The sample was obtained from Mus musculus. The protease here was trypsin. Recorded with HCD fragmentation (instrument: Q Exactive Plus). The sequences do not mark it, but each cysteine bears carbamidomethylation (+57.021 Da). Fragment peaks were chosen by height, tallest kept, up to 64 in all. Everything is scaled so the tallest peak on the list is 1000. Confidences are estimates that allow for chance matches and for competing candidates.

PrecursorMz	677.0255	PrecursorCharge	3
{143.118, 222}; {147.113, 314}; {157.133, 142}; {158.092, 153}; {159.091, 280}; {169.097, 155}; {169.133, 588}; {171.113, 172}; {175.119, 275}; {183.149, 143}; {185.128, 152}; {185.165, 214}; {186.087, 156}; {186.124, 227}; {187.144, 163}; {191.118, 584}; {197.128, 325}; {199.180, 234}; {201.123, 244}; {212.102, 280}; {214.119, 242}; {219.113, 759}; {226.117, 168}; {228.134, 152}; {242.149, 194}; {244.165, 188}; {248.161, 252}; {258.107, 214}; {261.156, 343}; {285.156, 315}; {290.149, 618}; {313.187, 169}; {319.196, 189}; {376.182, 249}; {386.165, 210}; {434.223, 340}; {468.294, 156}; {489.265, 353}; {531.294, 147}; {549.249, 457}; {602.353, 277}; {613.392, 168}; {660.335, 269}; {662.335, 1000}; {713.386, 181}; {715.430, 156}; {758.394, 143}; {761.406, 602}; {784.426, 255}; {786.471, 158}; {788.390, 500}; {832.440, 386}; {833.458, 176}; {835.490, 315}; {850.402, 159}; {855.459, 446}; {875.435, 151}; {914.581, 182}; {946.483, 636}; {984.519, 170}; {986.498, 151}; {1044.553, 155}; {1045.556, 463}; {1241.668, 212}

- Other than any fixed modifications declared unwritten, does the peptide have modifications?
  None.

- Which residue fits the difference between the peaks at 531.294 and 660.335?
  Here the gap is 129.041, a match for glutamate (E) with its residue mass of 129.043.

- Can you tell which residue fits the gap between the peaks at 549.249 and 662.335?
  It works out to 113.086, which fits leucine or isoleucine (L/I) (residue mass 113.084).

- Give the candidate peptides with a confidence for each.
  AFALQEQPVVNAVIDDATK 99%

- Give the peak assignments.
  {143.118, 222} int(AV-CO); {147.113, 314} y1; {157.133, 142} int(AL-CO); {158.092, 153} int(NA-CO); {159.091, 280} unassigned; {169.097, 155} unassigned; {169.133, 588} int(PV-CO); {171.113, 172} int(AV); {175.119, 275} unassigned; {183.149, 143} unassigned; {185.128, 152} int(AL); {185.165, 214} unassigned; {186.087, 156} int(NA); {186.124, 227} int(VN-CO); {187.144, 163} unassigned; {191.118, 584} a2; {197.128, 325} int(PV); {199.180, 234} unassigned; {201.123, 244} unassigned; {212.102, 280} unassigned; {214.119, 242} int(VN); {219.113, 759} b2; {226.117, 168} int(QP); {228.134, 152} unassigned; {242.149, 194} int(LQ); {244.165, 188} unassigned; {248.161, 252} y2; {258.107, 214} int(QE); {261.156, 343} unassigned; {285.156, 315} int(VNA); {290.149, 618} b3; {313.187, 169} int(ALQ); {319.196, 189} y3; {376.182, 249} unassigned; {386.165, 210} int(QEQ); {434.223, 340} y4; {468.294, 156} unassigned; {489.265, 353} unassigned; {531.294, 147} b5; {549.249, 457} y5; {602.353, 277} unassigned; {613.392, 168} unassigned; {660.335, 269} b6; {662.335, 1000} y6; {713.386, 181} unassigned; {715.430, 156} unassigned; {758.394, 143} unassigned; {761.406, 602} y7; {784.426, 255} unassigned; {786.471, 158} unassigned; {788.390, 500} b7; {832.440, 386} y8; {833.458, 176} unassigned; {835.490, 315} unassigned; {850.402, 159} unassigned; {855.459, 446} unassigned; {875.435, 151} unassigned; {914.581, 182} unassigned; {946.483, 636} y9; {984.519, 170} b9; {986.498, 151} unassigned; {1044.553, 155} unassigned; {1045.556, 463} y10; {1241.668, 212} y12

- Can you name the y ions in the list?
  y1, y2, y3, y4, y5, y6, y7, y8, y9, y10 and y12.

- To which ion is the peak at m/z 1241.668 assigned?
  m/z 1241.668 is assigned as y12, that is, the last 12 residues (PVVNAVIDDATK), charge 1+.

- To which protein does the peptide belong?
  Dihydrolipoyllysine-residue succinyltransferase component of 2-oxoglutarate dehydrogenase complex, mitochondrial (Dlst, Q9D2G2), residues 290 to 308.